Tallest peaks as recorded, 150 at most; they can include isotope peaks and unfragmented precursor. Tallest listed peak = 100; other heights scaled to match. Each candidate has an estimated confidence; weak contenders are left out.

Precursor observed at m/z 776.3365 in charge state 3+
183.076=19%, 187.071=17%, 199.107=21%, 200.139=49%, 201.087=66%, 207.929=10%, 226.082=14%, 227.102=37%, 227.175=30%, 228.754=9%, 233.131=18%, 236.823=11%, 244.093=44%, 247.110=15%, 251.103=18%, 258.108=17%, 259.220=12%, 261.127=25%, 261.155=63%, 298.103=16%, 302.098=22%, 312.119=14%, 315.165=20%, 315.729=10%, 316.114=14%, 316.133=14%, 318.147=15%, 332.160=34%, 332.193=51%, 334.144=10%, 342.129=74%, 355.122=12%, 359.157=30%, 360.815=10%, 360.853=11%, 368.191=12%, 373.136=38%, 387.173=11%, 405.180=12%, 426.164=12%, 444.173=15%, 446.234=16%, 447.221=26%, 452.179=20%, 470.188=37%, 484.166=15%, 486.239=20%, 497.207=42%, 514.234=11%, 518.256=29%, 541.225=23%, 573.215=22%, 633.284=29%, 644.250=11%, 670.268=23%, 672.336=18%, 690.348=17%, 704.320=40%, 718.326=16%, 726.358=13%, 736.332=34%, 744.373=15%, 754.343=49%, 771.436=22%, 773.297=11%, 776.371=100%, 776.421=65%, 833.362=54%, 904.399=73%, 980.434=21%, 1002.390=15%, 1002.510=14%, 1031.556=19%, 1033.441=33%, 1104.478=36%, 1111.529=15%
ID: YSVM(+15.99)LGSPEDQAEAEADADAKN, 99%
PTMs: oxidation on M4
Precursor error: -1.3 ppm
Bonds covered: 14 of 21
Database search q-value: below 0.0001
Explained peaks: 342.13: internal PED | 904.40: y9 | 261.16: y2 | 833.36: y8 | 332.19: y3 | 754.34: b7 | 497.21: b4 | 704.32: y7 | 373.14: internal EDQ | 470.19: internal PEDQ | 1104.48: y11 | 736.33: b7-H2O | 332.16: b3-H2O | 1033.44: y10 | 518.26: y5 | 633.28: y6 | 447.22: y4 | 541.23: internal PEDQA | 670.27: internal PEDQAE | 302.10: internal DAD | 980.43: b9 | 315.17: y3-NH3 | 251.10: b2 | 690.35: b7-CH4SO | 258.11: internal ADA | 298.10: internal EAD-H2O | 444.17: internal EDQA | 318.15: internal M(+15.99)LG | 316.13: internal SVM(+15.99)-H2O | 316.11: internal EAD | 355.12: internal EDQ-H2O | 405.18: internal M(+15.99)LGS | 334.14: internal SVM(+15.99)

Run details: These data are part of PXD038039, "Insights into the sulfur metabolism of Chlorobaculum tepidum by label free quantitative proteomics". In terms of species, the sample is from Chlorobaculum tepidum TLS. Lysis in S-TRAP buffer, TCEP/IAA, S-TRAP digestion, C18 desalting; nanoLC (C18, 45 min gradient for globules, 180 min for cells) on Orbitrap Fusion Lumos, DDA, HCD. Recorded for this sample: material: whole cell lysate; time: 40 hours post incubation. Protease: trypsin. Fragmentation technique: HCD.